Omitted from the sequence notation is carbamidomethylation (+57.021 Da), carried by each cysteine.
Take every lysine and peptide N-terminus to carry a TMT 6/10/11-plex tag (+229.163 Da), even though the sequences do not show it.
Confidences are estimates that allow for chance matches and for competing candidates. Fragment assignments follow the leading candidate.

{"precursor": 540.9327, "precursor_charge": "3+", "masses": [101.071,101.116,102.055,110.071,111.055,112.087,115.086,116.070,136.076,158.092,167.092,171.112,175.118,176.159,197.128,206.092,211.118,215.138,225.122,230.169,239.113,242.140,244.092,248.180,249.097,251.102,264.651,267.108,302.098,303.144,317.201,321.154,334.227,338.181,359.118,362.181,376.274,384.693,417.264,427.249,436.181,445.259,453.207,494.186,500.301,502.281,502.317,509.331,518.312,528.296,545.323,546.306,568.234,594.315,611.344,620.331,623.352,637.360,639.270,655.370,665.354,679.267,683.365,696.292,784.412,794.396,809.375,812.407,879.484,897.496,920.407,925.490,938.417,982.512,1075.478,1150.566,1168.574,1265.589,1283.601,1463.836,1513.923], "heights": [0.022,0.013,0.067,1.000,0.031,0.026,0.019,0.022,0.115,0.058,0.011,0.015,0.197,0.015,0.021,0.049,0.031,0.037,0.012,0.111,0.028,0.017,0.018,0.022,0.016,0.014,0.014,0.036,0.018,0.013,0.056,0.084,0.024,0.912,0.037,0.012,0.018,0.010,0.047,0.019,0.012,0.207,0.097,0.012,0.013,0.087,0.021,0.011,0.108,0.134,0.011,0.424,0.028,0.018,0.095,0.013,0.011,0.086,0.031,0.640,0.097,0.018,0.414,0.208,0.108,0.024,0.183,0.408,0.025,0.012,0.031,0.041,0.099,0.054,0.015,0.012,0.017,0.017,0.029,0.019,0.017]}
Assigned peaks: immonium Q (101.071), immonium E (102.055), immonium H (110.071), immonium R-NH3 (112.087), immonium Y (136.076), y1-NH3 (158.092), int(LG) (171.112), y1 (175.118), int(TH-CO) (211.118), cleaved tag (230.169), int(TH) (239.113), int(GAD) (244.092), int(HE-H2O) (249.097), int(HE) (267.108), int(ADD) (302.098), b1 (317.201), y2-NH3 (321.154), y2 (338.181), int(GADD) (359.118), a2 (417.264), b2-H2O (427.249), y3-NH3 (436.181), b2 (445.259), y3 (453.207), a3 (518.312), b3-H2O (528.296), b3 (546.306), y4 (568.234), y5 (639.270), a4 (655.370), b4-H2O (665.354), y6-NH3 (679.267), b4 (683.365), y6 (696.292), a5 (784.412), b5-H2O (794.396), y7 (809.375), b5 (812.407), a6 (897.496), y8-H2O (920.407), b6 (925.490), y8 (938.417), b7 (982.512), y9 (1075.478), b9-H2O (1150.566), b9 (1168.574), b10-H2O (1265.589), b10 (1283.601)
Best candidate: SQTHELGADDYR
Assignment confidence: very strong, 99%
Close rivals: none
PTMs: only the fixed ones | Mass error: +1.2 ppm | Protein: Glucose-methanol-choline oxidoreductase N-terminal domain-containing protein (NEMVEDRAFT_v1g112320, A7SBK1) | Observed mass: 1619.776 Da

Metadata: Organism of origin: Nematostella vectensis. Sample details: material: decellularized mesoglea (extracellular matrix). Protease for the digest: trypsin. Acquisition instrument: Q Exactive.